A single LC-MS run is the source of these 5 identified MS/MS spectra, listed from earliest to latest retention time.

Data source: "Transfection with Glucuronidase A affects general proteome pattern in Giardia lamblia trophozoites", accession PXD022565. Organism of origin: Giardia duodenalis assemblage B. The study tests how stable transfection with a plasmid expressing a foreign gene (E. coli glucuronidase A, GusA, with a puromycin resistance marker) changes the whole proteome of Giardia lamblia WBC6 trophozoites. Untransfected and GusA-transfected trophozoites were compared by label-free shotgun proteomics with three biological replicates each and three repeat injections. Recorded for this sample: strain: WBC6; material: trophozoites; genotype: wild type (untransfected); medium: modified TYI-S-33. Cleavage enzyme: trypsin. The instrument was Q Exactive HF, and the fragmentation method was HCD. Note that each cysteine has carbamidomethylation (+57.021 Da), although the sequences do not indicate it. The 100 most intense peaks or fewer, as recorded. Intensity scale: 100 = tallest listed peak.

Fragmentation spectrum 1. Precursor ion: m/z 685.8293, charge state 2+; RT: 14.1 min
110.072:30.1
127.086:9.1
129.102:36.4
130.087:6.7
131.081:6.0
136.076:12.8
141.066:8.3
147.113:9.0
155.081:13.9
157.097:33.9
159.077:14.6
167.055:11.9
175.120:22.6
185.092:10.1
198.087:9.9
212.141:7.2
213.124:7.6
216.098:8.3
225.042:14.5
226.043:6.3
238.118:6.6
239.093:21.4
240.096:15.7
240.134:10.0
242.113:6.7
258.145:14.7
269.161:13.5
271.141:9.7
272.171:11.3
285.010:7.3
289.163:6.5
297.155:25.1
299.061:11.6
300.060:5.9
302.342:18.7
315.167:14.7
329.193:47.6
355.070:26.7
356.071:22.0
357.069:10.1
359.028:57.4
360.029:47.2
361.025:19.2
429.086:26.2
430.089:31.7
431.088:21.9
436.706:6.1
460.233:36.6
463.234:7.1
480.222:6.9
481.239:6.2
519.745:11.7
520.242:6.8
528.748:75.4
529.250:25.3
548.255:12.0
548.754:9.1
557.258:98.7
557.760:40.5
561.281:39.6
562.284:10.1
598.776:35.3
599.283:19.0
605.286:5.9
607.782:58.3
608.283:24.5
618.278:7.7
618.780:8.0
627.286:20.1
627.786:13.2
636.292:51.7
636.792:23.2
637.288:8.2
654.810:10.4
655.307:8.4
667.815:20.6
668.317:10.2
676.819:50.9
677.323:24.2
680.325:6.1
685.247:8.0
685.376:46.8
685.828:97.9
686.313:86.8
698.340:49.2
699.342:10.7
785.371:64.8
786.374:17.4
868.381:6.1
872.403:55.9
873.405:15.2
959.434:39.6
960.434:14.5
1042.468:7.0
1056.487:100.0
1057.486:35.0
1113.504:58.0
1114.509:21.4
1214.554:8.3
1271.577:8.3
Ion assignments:
110.072: H immonium
127.086: int. GP-CO
129.102: a2
131.081: int. GT-CO
141.066: int. GT-H2O
155.081: int. GP
157.097: b2
159.077: int. GT
175.120: y1
185.092: int. PS
198.087: int. GTG-H2O
216.098: int. GTG
240.134: b3-H2O
242.113: int. GPS
258.145: b3
272.171: y2
297.155: b4-H2O
315.167: b4
329.193: y3
436.706: y8++
460.233: y4
480.222: y9++
481.239: b6-H2O
519.745: y10-H2O++
520.242: y10-H2O++ iso1
528.748: y10++
529.250: y10++ iso1
548.255: y11-H2O++
548.754: y11-H2O++ iso1
557.258: y11++
557.760: y11++ iso1
561.281: y5
562.284: y5 iso1
598.776: b13++
599.283: b13++ iso1
607.782: y12++
608.283: y12++ iso1
627.286: y13-H2O++
627.786: y13-H2O++ iso1
636.292: y13++
636.792: y13++ iso1
637.288: y13++ iso2
676.819: parent-H2O++
677.323: parent-H2O++ iso1
680.325: y6-H2O
685.828: parent++
698.340: y6
699.342: y6 iso1
785.371: y7
786.374: y7 iso1
872.403: y8
873.405: y8 iso1
959.434: y9
960.434: y9 iso1
1042.468: b11
1056.487: y10
1057.486: y10 iso1
1113.504: y11
1114.509: y11 iso1
1214.554: y12
1271.577: y13
Interpretation: VGTGPSSSHTMGPR (secure)
Formula: C55H91N19O20S
Protein: L-serine dehydratase (QR46_2030, A0A132NWA3)

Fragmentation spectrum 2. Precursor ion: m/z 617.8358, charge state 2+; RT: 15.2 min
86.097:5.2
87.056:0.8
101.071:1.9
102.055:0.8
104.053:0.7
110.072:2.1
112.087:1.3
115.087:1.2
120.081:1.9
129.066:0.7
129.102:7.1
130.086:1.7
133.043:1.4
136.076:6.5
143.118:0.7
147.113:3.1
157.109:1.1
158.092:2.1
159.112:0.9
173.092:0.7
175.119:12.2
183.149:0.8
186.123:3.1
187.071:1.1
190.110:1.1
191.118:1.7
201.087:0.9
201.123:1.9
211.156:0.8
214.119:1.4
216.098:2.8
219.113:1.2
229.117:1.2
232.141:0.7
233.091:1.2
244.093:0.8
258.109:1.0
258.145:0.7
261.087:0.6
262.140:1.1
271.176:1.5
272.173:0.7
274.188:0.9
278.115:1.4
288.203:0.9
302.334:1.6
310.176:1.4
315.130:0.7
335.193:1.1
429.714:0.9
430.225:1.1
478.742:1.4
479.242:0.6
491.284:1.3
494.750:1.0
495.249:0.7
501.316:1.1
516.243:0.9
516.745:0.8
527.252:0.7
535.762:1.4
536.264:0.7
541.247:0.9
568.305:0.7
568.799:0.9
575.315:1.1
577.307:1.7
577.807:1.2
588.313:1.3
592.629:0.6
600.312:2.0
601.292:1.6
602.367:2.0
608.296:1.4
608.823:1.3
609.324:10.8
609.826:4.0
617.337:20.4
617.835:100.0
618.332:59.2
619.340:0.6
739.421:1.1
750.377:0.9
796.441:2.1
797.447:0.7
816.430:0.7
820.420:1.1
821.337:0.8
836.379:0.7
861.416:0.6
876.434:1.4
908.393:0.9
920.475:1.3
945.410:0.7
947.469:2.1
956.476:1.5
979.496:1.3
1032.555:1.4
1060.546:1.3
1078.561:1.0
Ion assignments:
86.097: L/I immonium
101.071: Q immonium
112.087: R-NH3 immonium
136.076: Y immonium
157.109: y1-H2O
158.092: y1-NH3
175.119: y1
216.098: int. GSA
271.176: y2-NH3
288.203: y2
429.714: b9-H2O++
608.823: parent-H2O++
609.324: parent-NH3++
609.826: parent-NH3++ iso1
617.835: parent++
618.332: parent++ iso1
816.430: y9
876.434: b9
947.469: b10
979.496: y10
1032.555: a11
1060.546: b11
1078.561: y11
Interpretation: RVYGQGGSAAIR (secure)
Formula: C52H87N19O16
Protein: SSU ribosomal protein S11P/S14 (QR46_3214, A0A132NRQ9)
Likely interfering peptide: YNCGHTNIVR, charge 2, m/z 617.29; its peaks: y2 274.188, b2 278.115, y4 501.316, y6 739.421, y7 796.441, y8 956.476

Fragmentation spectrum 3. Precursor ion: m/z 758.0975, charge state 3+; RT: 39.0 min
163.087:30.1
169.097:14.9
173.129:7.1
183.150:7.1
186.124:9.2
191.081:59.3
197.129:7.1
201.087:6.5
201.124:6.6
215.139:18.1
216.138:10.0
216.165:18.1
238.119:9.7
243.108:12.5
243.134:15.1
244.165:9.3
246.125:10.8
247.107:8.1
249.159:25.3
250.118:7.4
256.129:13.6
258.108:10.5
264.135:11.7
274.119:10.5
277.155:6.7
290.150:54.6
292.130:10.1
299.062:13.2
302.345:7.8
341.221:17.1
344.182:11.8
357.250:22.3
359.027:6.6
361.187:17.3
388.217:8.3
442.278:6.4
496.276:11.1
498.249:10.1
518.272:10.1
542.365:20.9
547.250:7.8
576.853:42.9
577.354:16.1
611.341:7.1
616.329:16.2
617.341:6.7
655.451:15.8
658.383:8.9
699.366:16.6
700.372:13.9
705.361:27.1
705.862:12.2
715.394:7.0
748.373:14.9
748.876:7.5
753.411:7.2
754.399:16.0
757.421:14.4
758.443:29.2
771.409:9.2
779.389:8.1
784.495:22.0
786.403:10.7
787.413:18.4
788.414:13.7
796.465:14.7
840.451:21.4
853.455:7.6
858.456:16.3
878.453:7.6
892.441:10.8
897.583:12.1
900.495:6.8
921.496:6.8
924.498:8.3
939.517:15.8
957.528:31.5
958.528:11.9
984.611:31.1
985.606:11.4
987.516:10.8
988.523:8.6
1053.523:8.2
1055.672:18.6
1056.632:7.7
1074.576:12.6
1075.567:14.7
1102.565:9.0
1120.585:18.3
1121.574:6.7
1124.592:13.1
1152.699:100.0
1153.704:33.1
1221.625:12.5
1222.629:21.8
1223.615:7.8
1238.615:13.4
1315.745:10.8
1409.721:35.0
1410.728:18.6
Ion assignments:
215.139: a2
238.119: int. PAS-H2O
243.134: b2
256.129: int. PAS
357.250: y3
542.365: y5
576.853: y11++
577.354: y11++ iso1
611.341: int. PASIEL
655.451: y6
658.383: y12++
753.411: b7-H2O
754.399: b7-NH3
784.495: y7
840.451: b8-H2O
858.456: b8
897.583: y8
939.517: b9-H2O
957.528: b9
958.528: b9 iso1
984.611: y9
985.606: y9 iso1
1102.565: b10-H2O
1120.585: b10
1152.699: y11
1153.704: y11 iso1
Interpretation: EIVKDSVSVYPASIELGKPIK (secure)
Formula: C104H174N24O32

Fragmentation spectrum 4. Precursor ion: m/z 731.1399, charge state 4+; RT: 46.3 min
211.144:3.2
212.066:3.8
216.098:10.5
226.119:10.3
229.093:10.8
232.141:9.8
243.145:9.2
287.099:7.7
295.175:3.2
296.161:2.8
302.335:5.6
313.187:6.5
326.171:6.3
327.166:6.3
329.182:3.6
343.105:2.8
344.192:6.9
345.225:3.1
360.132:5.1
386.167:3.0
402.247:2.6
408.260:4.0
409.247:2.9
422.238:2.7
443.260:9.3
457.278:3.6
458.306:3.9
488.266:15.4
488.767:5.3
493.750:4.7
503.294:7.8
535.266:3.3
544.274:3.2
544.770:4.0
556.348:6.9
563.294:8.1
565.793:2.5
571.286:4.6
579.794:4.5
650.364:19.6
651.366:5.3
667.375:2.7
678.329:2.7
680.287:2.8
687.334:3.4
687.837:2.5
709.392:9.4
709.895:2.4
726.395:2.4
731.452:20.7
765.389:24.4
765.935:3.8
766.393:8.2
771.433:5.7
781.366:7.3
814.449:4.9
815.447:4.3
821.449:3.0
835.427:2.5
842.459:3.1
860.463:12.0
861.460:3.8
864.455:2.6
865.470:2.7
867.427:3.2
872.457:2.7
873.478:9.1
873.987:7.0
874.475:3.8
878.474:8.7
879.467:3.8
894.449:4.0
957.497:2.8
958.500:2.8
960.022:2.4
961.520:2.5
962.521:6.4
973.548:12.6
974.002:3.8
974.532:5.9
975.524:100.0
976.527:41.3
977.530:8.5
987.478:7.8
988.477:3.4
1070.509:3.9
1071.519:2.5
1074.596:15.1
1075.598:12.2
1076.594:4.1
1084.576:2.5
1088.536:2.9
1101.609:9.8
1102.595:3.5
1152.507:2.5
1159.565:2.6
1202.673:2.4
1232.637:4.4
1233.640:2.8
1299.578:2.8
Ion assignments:
211.144: int. PL
216.098: int. SQ
243.145: y4-H2O++
295.175: b3-H2O
296.161: b3-NH3
313.187: b3
326.171: int. PLD
329.182: int. SQL
344.192: int. TNK
402.247: y3
408.260: b4-H2O
409.247: b4-NH3
443.260: int. TNKV
457.278: int. LTNK
488.266: y8++
488.767: y8++ iso1
493.750: b9-H2O++
503.294: y4
544.274: b10-H2O++
544.770: b10-NH3++
579.794: b11-H2O++
650.364: y5
651.366: y5 iso1
687.334: b13-H2O++
687.837: b13-H2O++ iso1
709.392: y12++
709.895: y12++ iso1
765.389: y6
765.935: y13++
766.393: y6 iso1
821.449: y14-NH3++
860.463: y7-H2O
861.460: y7-H2O iso1
872.457: b8-NH3
873.478: y15++
873.987: y15++ iso1
878.474: y7
974.002: b18++
975.524: y8
976.527: y8 iso1
977.530: y8 iso2
987.478: b9-NH3
988.477: b9-NH3 iso1
1074.596: y9
1075.598: y9 iso1
1076.594: y9 iso2
1088.536: b10-NH3
1159.565: b11-NH3
1202.673: y10
Interpretation: QAILKGDYDTASQLTNKVPLDFTNLR (secure)
Formula: C129H209N35O42

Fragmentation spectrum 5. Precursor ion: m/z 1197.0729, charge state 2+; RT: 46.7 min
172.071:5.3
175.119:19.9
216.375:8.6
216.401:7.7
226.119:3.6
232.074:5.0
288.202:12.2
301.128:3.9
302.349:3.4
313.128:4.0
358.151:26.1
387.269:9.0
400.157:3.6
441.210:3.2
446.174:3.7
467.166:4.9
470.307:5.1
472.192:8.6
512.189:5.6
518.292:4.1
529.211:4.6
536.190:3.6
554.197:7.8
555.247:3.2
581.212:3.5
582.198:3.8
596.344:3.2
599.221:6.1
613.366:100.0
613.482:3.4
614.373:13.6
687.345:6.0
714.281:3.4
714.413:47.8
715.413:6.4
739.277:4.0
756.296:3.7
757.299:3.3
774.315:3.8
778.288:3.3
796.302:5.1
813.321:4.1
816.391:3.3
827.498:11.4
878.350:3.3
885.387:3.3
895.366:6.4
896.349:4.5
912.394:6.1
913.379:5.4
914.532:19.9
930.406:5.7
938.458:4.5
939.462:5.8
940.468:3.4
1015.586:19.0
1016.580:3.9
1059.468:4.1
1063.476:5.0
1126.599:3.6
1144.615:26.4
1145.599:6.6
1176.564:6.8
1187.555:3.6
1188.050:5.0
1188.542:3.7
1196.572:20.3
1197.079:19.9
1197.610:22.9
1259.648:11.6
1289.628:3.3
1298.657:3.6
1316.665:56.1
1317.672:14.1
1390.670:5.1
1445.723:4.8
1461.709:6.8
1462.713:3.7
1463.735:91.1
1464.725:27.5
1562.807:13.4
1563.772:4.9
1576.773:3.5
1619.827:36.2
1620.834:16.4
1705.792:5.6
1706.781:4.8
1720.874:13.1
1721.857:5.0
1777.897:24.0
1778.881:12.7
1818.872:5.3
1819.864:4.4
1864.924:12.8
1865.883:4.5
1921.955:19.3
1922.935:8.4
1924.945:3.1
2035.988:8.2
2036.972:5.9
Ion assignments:
172.071: b2
175.119: y1
288.202: y2
301.128: int. WN
358.151: b3
387.269: y3
472.192: b4
512.189: b5-NH3
529.211: b5
596.344: y5-NH3
599.221: b6-NH3
613.366: y5
614.373: y5 iso1
714.413: y6
715.413: y6 iso1
774.315: b8
813.321: b9-H2O
827.498: y7
912.394: b10-H2O
913.379: b10-NH3
914.532: y8
930.406: b10
1059.468: b11-H2O
1126.599: y10-H2O
1144.615: y10
1259.648: y11
1298.657: y12-H2O
1316.665: y12
1317.672: y12 iso1
1445.723: y13-H2O
1463.735: y13
1562.807: y14
1619.827: y15
1620.834: y15 iso1
1720.874: y16
1777.897: y17
1864.924: y18
1921.955: y19
2035.988: y20
Interpretation: NGWNGSGTGVFGDETSLTPEVIR (secure)
Formula: C103H157N29O37